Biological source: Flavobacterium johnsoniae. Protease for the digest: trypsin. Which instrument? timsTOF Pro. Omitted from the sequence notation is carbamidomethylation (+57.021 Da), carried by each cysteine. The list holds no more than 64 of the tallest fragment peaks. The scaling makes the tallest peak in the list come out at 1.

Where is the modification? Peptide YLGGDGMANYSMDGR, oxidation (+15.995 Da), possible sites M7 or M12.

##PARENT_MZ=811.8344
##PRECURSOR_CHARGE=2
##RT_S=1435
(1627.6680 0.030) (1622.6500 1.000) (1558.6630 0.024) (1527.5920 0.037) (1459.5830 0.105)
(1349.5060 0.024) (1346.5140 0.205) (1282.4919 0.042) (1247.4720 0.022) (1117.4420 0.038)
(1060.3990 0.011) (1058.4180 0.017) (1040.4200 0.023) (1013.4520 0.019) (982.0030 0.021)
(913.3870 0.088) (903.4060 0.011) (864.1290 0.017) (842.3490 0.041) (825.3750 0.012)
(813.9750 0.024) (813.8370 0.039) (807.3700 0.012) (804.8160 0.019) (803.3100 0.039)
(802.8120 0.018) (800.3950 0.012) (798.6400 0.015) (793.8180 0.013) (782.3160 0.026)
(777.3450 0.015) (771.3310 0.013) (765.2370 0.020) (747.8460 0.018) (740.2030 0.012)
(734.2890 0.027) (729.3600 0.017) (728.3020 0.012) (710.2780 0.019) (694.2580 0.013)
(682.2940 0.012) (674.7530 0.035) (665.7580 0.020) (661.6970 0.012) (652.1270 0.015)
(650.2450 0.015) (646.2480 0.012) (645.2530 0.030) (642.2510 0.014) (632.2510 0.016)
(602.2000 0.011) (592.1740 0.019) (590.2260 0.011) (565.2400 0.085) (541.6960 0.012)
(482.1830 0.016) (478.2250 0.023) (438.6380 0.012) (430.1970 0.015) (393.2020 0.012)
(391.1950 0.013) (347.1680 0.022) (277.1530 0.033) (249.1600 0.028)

The fragment evidence, y5 at 565.2400, y7 at 842.3490 and y8 at 913.3870, agrees with M7 but not with M12. YLGGDGM[+15.9949]ANYSMDGR, with M7 as the site.

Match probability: 99%
Assigned peaks: [(347.1680, "y3"), (565.2400, "y5"), (728.3020, "y6"), (842.3490, "y7"), (913.3870, "y8"), (1060.3990, "y9"), (1117.4420, "y10"), (645.2530, "y12(2+)"), (1346.5140, "y13"), (1459.5830, "y14"), (277.1530, "b2"), (391.1950, "b4"), (710.2780, "b7"), (1058.4180, "b10"), (1040.4200, "b10-18"), (249.1600, "a2"), (802.8120, "parent-18(2+)"), (803.3100, "parent-17(2+)"), (1622.6500, "parent")]